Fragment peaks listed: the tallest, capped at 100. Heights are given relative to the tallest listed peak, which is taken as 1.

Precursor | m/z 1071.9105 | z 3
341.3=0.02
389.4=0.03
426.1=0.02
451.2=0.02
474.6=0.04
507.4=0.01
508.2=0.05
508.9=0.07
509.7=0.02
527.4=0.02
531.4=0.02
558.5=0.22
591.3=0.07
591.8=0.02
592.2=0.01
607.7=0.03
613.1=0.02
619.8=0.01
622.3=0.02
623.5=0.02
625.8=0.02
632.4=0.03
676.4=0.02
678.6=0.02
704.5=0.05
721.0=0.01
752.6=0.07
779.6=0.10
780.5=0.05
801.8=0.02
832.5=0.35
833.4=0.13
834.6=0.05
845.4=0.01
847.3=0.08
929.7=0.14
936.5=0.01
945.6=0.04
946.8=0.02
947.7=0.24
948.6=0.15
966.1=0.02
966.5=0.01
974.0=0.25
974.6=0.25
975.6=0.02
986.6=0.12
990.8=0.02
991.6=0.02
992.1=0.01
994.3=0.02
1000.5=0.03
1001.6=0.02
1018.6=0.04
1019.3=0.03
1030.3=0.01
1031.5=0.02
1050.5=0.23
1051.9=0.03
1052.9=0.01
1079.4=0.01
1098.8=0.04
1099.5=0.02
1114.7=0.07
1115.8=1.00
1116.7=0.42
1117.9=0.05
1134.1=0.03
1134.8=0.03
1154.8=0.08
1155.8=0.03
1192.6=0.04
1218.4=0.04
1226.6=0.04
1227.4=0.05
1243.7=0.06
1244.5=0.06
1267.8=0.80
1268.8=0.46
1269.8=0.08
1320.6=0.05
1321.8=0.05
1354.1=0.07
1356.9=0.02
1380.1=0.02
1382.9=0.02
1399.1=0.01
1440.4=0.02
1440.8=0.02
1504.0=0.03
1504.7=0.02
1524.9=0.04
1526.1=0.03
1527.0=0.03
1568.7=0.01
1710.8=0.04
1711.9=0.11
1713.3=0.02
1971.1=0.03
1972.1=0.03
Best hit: [TMTpro]-LLTFPDYLPC[Carbamidomethyl]SVM[Oxidation]LQPAPQDVGK[TMTpro]
Reliability: 0.99
Mods: a TMTpro tag on the N-terminus, carbamidomethylation on C10, oxidation on M13 and a TMTpro tag on K23; Formula: C134[13C]14H235N29[15N]4O41S2; Monoisotopic mass: 3212.7111 Da; Bond coverage: 13 of 22; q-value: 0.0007; Neutral mass: 3212.710 Da; Cleavage: one end was not made by the enzyme
Peak identities: y6++ (474.6), b2 (531.4), y8++ (558.5), b3 (632.4), y4-H2O (704.5), y11++ (752.6), b4 (779.6), b4 isotope (780.5), b13++ (929.7), y6 (947.7), y6 isotope (948.6), y15++ (974.0), b6 (991.6), y7 (1018.6), b15++ (1050.5), y8 (1115.8), y8 isotope (1116.7), b17++ (1134.1), b7 (1154.8), b7 isotope (1155.8), y19++ (1218.4), y9 (1243.7), b8 (1267.8), b8 isotope (1268.8), y10 (1356.9), y11 (1504.0), b10 (1524.9), b10 isotope (1526.1), b12 (1710.8), b14 (1971.1), b14 isotope (1972.1)

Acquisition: Sample source (organism): Mus musculus. Experimental condition: material: retina; mixed conditions: nine mouse strains at 4, 12 and 18 months, both sexes, plus pooled carrier channel. Digested with trypsin. MS2 spectra: CID, acquired on Orbitrap Eclipse. Fragment m/z values are accurate only to about 0.5.